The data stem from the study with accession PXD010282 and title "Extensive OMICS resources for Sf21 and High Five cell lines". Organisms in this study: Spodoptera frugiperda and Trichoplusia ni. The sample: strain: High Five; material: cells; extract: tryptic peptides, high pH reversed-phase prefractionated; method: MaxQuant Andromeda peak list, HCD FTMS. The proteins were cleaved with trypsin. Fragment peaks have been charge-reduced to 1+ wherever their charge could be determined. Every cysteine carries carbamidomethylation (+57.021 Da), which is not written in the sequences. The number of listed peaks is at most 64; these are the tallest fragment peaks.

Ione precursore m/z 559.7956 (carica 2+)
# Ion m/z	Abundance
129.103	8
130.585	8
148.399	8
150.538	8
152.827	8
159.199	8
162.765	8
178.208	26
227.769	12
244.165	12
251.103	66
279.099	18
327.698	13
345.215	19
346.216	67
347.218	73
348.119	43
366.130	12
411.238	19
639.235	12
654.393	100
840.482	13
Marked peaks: 244.17 [y2]; 654.39 [y6]; 327.70 [y6++]; 840.48 [y8]; 279.10 [b2]; 366.13 [b3]; 129.10 [y1-H2O]; 348.12 [b3-H2O]; 251.10 [a2]; 411.24 [PNAK internal]
Sequence: DYSVPNAKPK, 90%
Mods: none | Calculated mass: 1117.5768 Da | Error: -0.1 ppm | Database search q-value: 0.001 | From protein: Nucleolar protein 14 homolog (LOC113495399, A0A7E5VNI8) | Residues: 354-363 | Organism: Trichoplusia ni | Precursor neutral mass: 1117.577 Da | Residues whose order the peaks leave open: D1-Y2, P5-K8, P9-K10